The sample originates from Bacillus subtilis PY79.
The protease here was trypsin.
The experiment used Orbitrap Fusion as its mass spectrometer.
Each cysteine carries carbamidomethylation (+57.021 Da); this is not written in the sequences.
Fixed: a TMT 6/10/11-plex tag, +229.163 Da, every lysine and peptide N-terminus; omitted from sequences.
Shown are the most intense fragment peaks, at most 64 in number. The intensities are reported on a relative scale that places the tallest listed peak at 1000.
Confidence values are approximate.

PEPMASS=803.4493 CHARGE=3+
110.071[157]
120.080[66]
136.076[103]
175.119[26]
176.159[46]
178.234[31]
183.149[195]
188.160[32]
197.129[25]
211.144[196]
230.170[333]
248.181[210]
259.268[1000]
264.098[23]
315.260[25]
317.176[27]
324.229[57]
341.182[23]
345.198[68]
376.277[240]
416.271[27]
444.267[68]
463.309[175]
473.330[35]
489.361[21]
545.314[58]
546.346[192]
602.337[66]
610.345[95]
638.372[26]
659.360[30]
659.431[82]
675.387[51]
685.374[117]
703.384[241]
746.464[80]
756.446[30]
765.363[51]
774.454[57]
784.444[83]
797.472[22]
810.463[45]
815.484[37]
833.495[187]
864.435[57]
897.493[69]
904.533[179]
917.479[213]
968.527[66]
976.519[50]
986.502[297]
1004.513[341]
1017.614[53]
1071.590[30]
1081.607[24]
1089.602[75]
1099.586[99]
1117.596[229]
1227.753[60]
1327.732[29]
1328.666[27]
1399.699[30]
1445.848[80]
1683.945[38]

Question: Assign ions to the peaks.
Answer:
m/z 1004.513: b8
m/z 230.170: tag ion
m/z 986.502: b8-H2O
m/z 703.384: b5
m/z 376.277: y1
m/z 1117.596: b9
m/z 917.479: b7
m/z 546.346: y3-CH4SO
m/z 833.495: y6-CH4SO
m/z 904.533: y7-CH4SO
m/z 463.309: y2
m/z 685.374: b5-H2O
m/z 1099.586: b9-H2O
m/z 610.345: y3
m/z 784.444: b6-H2O
m/z 659.431: y4-CH4SO
m/z 746.464: y5-CH4SO
m/z 1089.602: a9
m/z 897.493: y6
m/z 345.198: b1
m/z 444.267: b2
m/z 968.527: y7
m/z 602.337: b4
m/z 1227.753: y10-CH4SO
m/z 545.314: b3
m/z 324.229: internal IPL
m/z 1017.614: y8-CH4SO
m/z 675.387: a5
m/z 976.519: a8
m/z 810.463: y5
m/z 1327.732: b11
m/z 416.271: a2
m/z 1081.607: y8

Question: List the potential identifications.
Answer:
- DVTGTVN[Deamidated]SIPLIASSIM[Oxidation]SK (99%)

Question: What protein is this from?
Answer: Pyrimidine-nucleoside phosphorylase (pdp, P39142), residues 169 to 187.